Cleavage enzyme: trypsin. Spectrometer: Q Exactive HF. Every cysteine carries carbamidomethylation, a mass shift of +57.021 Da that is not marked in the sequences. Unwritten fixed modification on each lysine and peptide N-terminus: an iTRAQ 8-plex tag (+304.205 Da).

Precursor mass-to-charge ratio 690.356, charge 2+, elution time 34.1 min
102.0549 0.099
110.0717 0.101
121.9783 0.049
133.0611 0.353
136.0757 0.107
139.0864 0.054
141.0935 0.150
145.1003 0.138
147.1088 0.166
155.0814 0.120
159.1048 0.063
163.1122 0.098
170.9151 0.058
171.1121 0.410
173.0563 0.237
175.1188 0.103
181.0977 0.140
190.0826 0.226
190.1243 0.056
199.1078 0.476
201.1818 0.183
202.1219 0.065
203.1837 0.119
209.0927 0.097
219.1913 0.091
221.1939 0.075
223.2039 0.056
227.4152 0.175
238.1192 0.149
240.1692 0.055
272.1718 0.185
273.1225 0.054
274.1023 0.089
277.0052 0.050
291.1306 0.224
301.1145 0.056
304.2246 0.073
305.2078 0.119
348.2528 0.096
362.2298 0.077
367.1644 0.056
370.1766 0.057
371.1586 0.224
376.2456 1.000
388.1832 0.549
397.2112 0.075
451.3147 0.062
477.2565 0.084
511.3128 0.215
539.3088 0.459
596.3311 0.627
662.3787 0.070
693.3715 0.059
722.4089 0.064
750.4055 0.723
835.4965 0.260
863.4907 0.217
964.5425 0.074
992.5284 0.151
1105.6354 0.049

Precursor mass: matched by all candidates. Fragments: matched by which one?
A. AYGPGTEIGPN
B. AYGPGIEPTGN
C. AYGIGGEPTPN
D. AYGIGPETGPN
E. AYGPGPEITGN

The answer is B. Counting the matched b and y ions gives 5 for A, 10 for B, 4 for C, 7 for D and 7 for E.

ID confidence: 0.99
Identified fragments:
- 102.0549: imm(E)
- 133.0611: y1
- 136.0757: imm(Y)
- 155.0814: internal GP
- 171.1121: internal GI
- 173.0563: y2-NH3
- 181.0977: internal PT-H2O
- 190.0826: y2
- 199.1078: internal PT
- 273.1225: y3-H2O
- 274.1023: y3-NH3
- 291.1306: y3
- 348.2528: a1
- 370.1766: y4-H2O
- 371.1586: y4-NH3
- 376.2456: b1
- 388.1832: y4
- 511.3128: a2
- 539.3088: b2
- 596.3311: b3
- 722.4089: a5
- 750.4055: b5
- 835.4965: a6
- 863.4907: b6
- 964.5425: a7
- 992.5284: b7